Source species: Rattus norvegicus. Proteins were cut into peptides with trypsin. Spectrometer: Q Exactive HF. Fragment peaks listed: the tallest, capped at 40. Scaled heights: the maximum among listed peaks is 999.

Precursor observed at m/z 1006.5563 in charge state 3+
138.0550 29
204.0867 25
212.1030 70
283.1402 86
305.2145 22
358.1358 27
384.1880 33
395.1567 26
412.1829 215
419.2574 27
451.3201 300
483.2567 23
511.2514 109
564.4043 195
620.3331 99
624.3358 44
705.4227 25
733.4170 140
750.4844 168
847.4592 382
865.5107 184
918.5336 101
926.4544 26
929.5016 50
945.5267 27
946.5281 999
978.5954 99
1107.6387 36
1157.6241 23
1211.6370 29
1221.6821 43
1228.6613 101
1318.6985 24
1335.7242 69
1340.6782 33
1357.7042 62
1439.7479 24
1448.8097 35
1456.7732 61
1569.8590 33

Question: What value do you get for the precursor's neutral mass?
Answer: First m/z − 1.00728, then × 3: 3016.647 Da.

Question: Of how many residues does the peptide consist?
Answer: Residues: 21.

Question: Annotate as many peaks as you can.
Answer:
451.3201	y(1)
564.4043	y(2)
750.4844	y(3)
865.5107	y(4)
978.5954	y(5)
1107.6387	y(6)
1221.6821	y(7)
1335.7242	y(8)
1448.8097	y(9)
419.2574	b(1)
620.3331	b(3)
733.4170	b(4)
847.4592	b(5)
946.5281	b(6)
1157.6241	b(8)
1228.6613	b(9)
1357.7042	b(10)
1456.7732	b(11)
1569.8590	b(12)
1318.6985	y(8)-NH3
929.5016	b(6)-NH3
1211.6370	b(9)-NH3
1340.6782	b(10)-NH3
1439.7479	b(11)-NH3
705.4227	a(4)
918.5336	a(6)
212.1030	internal PN
283.1402	internal PNA
358.1358	internal NNE
412.1829	internal PNAE
511.2514	internal PNAEV
624.3358	internal PNAEVL
305.2145	tag ion

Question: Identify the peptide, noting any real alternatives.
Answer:
#1 [TMTpro]-NSNINVPNAEVLLNNEIDWLK[TMTpro]: 99%

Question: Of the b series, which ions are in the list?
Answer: b1, b3, b4, b5, b6, b8, b9, b10, b11 and b12.

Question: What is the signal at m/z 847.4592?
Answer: The m/z 847.4592 peak is b(5), meaning the first 5 residues (NSNIN), charge 1+.

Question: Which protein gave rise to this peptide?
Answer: ubiquitinyl hydrolase 1 (Usp9x, A0A0G2K2C7), residues 1393 to 1413.

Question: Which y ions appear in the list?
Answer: y1, y2, y3, y4, y5, y6, y7, y8 and y9.